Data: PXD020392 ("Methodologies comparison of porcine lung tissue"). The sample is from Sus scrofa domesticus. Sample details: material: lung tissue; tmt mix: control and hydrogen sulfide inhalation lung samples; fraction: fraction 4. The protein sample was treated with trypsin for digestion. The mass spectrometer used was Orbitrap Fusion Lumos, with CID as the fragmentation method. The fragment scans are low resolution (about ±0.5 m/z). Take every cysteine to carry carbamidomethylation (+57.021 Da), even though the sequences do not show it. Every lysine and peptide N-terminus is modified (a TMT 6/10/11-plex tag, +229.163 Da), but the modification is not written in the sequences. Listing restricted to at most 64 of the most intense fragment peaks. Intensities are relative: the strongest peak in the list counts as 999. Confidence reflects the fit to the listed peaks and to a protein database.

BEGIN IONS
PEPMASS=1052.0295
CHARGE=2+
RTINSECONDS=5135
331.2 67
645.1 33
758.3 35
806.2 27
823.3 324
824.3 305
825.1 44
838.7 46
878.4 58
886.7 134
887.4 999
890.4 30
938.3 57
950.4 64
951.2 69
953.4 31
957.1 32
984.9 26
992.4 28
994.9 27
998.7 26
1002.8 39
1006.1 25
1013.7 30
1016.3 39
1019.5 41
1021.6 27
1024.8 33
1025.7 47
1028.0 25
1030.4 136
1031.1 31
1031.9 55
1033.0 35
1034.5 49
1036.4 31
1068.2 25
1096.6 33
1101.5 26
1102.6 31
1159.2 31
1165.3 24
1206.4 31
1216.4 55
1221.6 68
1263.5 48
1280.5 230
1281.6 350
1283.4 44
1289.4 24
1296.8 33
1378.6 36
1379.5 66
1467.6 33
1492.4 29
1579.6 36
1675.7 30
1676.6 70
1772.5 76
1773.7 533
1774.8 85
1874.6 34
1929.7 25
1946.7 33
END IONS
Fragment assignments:
823.3 y5
938.3 y6 +D
1101.5 y7 +Y
1378.6 y9 +YN
1675.7 y12 +PSL
886.7 y13^2+ +P
331.2 b1 +T
1280.5 b9
806.2 y5-NH3
1263.5 b9-NH3
Putative peptide: TPPSLYNYDWWYLR (prob. 90%)
Formula: C100[13C]4H140N21[15N]O25; Monoisotopic mass: 2102.0465 Da; Error: -1.0 ppm; Bonds covered: 6 of 13; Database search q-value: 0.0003; Neutral mass: 2102.044 Da